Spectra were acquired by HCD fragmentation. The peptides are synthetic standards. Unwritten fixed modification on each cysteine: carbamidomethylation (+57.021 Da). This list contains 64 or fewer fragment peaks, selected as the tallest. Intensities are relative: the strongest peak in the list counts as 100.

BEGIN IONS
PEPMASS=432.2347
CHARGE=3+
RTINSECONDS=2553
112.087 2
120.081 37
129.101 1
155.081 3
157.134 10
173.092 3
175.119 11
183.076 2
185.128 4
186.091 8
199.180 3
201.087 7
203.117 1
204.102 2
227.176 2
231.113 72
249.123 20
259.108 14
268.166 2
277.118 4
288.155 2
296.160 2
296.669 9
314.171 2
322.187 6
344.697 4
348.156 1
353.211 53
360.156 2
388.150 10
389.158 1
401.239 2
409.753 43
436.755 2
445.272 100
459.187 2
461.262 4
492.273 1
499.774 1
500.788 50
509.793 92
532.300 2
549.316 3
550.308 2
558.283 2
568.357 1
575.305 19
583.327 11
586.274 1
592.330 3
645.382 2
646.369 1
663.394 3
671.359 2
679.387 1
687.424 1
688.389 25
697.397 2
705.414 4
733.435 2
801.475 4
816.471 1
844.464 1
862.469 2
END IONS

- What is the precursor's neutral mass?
  Multiplying (m/z − 1.00728) by 3 gives a neutral mass of 1293.682 Da.

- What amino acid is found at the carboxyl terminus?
  Arginine, symbol R.

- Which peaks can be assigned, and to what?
  445.272 -> y7++ | 509.793 -> y8++ | 353.211 -> y5++ | 500.788 -> y8-H2O++ | 409.753 -> y6++ | 120.081 -> immonium F | 688.389 -> y5-NH3 | 249.123 -> a2 | 575.305 -> y4-NH3 | 259.108 -> b2-H2O | 175.119 -> y1 | 583.327 -> y9++ | 157.134 -> AI-CO internal | 388.150 -> b3-H2O | 296.669 -> y4++ | 201.087 -> EA internal | 322.187 -> y2 | 461.262 -> y3-NH3 | 344.697 -> y5-NH3++ | 705.414 -> y5 | 801.475 -> y6-NH3 | 185.128 -> AI internal | 277.118 -> b2 | 199.180 -> IL-CO internal | 173.092 -> EA-CO internal | 592.330 -> y4 | 401.239 -> y6-NH3++ | 314.171 -> EAI internal | 112.087 -> immonium R-NH3 | 288.155 -> y4-NH3++ | 183.076 -> EA-H2O internal | 296.160 -> EAI-H2O internal | 459.187 -> b4-H2O | 436.755 -> y7-NH3++ | 227.176 -> IL internal | 348.156 -> FEA internal

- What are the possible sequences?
  EFEAILNRFR (secure)